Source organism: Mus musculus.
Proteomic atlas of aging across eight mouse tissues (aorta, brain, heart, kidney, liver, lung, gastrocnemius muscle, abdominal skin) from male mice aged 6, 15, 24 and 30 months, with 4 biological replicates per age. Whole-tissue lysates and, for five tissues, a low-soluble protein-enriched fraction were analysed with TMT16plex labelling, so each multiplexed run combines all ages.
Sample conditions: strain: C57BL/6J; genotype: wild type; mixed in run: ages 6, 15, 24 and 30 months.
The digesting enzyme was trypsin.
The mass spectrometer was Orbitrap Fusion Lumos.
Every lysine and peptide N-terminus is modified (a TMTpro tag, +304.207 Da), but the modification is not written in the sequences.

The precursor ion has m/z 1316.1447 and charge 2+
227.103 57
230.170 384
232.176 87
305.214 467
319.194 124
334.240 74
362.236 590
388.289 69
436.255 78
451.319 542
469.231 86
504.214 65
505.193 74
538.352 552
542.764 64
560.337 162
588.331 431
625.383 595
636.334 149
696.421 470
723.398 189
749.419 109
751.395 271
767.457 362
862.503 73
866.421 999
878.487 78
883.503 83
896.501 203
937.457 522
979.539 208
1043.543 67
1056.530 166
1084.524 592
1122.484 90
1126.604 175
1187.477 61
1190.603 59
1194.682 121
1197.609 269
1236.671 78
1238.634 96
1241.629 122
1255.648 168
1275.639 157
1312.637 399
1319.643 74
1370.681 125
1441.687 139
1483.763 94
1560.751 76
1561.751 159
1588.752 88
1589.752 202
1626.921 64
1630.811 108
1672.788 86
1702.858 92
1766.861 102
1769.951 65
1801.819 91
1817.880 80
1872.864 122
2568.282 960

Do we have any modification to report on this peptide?
Modified: yes (oxidation on M12).

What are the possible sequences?
GPEYDAFLDEFM(+15.99)EAASSK
Certainty: very high

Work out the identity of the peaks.
227.103 (internal PE); 305.214 (tag ion); 334.240 (a1); 362.236 (b1); 451.319 (y1); 505.193 (internal PEYD); 538.352 (y2); 560.337 (a3); 588.331 (b3); 625.383 (y3); 696.421 (y4); 723.398 (a4); 751.395 (b4); 767.457 (y5); 866.421 (b5); 878.487 (y6-H2O); 896.501 (y6); 937.457 (b6); 979.539 (y7-CH4SO); 1043.543 (y7); 1056.530 (a7); 1084.524 (b7); 1126.604 (y8-CH4SO); 1190.603 (y8); 1197.609 (b8); 1255.648 (y9-CH4SO); 1312.637 (b9); 1319.643 (y9); 1370.681 (y10-CH4SO); 1441.687 (b10); 1483.763 (y11-CH4SO); 1560.751 (a11); 1588.752 (b11)

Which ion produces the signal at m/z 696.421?
m/z 696.421: y4, the last 4 residues (ASSK), charge 1+.